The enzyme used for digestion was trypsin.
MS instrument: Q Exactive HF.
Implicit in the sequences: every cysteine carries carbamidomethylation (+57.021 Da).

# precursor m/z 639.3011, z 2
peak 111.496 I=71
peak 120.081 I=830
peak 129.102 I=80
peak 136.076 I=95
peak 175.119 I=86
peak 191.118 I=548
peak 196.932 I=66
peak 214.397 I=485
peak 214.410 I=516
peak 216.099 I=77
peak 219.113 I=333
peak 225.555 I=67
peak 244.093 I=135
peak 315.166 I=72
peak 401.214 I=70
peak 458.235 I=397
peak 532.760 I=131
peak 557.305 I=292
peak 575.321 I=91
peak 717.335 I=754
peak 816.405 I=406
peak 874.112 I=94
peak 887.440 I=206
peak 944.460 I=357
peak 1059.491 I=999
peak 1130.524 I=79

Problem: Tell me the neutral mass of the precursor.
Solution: Take the m/z, subtract 1.00728, multiply what remains by 2, and you get 1276.588 Da.

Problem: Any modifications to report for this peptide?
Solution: No, nothing to report.

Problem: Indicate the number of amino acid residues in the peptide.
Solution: Its length is 12 residues.

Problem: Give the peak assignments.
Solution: {"120.081": "immonium F", "175.119": "y1+", "191.118": "a2+", "219.113": "b2+", "244.093": "int. ADG", "401.214": "y3+", "458.235": "y4+", "557.305": "y5+", "717.335": "y6+", "816.405": "y7+", "887.440": "y8+", "944.460": "y9+", "1059.491": "y10+", "1130.524": "y11+"}

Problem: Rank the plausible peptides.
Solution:
#1 FADGAVCVGPER [0.99]

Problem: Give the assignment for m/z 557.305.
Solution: Assignment for m/z 557.305: y5+, i.e. the last 5 residues (VGPER), charge 1+.